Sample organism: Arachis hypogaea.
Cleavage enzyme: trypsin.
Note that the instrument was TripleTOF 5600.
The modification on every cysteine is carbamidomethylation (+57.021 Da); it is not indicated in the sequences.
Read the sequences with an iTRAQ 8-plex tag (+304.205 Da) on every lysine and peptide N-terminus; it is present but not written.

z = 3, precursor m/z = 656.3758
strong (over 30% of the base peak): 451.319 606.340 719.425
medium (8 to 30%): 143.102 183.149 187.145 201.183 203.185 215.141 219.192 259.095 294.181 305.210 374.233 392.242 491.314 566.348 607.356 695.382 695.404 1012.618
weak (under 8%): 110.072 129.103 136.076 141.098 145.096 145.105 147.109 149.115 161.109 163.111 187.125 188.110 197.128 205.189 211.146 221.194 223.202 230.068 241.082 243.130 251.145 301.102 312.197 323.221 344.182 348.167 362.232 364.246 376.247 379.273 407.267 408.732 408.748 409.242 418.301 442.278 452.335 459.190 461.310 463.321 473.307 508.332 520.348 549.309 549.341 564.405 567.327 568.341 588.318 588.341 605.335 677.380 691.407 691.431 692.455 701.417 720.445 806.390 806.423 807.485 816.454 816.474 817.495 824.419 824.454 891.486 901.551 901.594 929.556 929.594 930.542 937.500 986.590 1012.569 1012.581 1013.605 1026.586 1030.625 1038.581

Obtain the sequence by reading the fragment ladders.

The precursor sits at m/z 656.3758 with charge 3+, so the neutral mass is 1966.106 Da.

y series, C-terminal end first, starting from the mass of water plus a proton (19.018):
y1 451.319: +432.301 = K(+304.21)
y2 566.348: +115.029 = a gap consistent with D
y3 695.382: +129.034 = E
y4 824.419: +129.037 = E
y5 937.500: +113.081 = L/I
Going from the last y ion to the whole peptide (MH+): 1029.61 = an unread stretch

The b series goes from the N-terminus, and its starting value is a proton (1.007):
b1 392.242: +391.235 = S with the terminal +304.21
b2 491.314: +99.072 = V
b3 606.340: +115.026 = D
b4 719.425: +113.085 = L/I
b5 816.474: +97.049 = P
b6 929.556: +113.082 = L/I

b 929.556 plus y 937.500 differs from the neutral mass plus two protons by 101.06 = T

Reading, N- to C-terminus: SVDLPLTLEE[gap 115.029]K (unresolved stretches are given as masses). Each L may be isoleucine.

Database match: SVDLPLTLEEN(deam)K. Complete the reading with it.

Gap 115.029 -> N(deam) (115.027)
Total: 1966.108 Da calculated, 1966.106 Da from the precursor.

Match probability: 99%
Peak assignments: 183.15 -> internal LP-CO, 187.15 -> internal LT-CO, 197.13 -> internal LT-H2O, 211.15 -> internal LP, 215.14 -> internal LT, 305.21 -> cleaved tag, 344.18 -> internal TLE, 364.25 -> a1, 392.24 -> b1, 451.32 -> y1, 463.32 -> a2, 473.31 -> b2-H2O, 491.31 -> b2, 549.31 -> y2-NH3, 566.35 -> y2, 567.33 -> y7-H2O²⁺, 588.32 -> b3-H2O, 606.34 -> b3, 677.38 -> y3-H2O, 691.43 -> a4, 695.38 -> y3, 701.42 -> b4-H2O, 719.43 -> b4, 806.42 -> y4-H2O, 816.47 -> b5, 824.42 -> y4, 929.56 -> b6, 937.50 -> y5, 1012.58 -> b7-H2O, 1030.63 -> b7, 1038.58 -> y6